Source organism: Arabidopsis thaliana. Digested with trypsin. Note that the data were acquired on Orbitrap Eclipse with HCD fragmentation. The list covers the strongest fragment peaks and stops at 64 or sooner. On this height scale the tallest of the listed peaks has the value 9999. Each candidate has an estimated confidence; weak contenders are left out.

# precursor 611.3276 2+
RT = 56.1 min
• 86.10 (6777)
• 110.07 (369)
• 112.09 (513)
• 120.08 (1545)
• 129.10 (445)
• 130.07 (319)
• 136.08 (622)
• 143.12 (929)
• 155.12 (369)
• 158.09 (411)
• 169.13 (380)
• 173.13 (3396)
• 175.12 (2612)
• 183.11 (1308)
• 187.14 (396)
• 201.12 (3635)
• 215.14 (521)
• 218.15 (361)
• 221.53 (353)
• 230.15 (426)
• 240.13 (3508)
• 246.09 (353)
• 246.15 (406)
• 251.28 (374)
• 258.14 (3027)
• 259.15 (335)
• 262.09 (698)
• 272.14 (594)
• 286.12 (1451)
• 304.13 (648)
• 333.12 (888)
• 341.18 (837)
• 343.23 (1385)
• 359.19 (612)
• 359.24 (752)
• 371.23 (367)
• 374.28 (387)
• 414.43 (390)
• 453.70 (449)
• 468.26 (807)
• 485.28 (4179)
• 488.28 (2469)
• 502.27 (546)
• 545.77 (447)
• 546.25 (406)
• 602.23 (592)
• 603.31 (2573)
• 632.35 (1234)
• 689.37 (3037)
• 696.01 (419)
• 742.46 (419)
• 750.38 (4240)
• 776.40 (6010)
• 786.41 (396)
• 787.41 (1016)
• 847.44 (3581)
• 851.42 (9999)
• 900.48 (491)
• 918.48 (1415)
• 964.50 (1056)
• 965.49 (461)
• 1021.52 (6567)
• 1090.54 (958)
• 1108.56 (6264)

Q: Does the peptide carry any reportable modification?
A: No modification to report.

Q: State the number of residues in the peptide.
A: 11 residues long.

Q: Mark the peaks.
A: y1 +R = 175.12, y2 +A = 246.15, y3 +L = 359.24, y4 +E = 488.28, y5 +D = 603.31, y6 +F = 750.38, y7 +T = 851.42, y8 +L = 964.50, y9 +G = 1021.52, y10 +S = 1108.56, b2 +IS = 201.12, b3 +G = 258.14, b4 +L = 371.23, y1-NH3 = 158.09, y9-H2O^2 = 502.27, y10-H2O = 1090.54, y10-H2O^2 = 545.77, b2-H2O = 183.11, b3-H2O = 240.13, a2 = 173.13, a3 = 230.15, a4 = 343.23, int. LT-CO = 187.14, int. LT = 215.14, int. SGLT = 359.19, Imm-L/I = 86.10, Imm-R-NH3 = 112.09, Imm-F = 120.08

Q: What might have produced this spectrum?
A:
1. ISGLTFDELAR	almost certain, 99%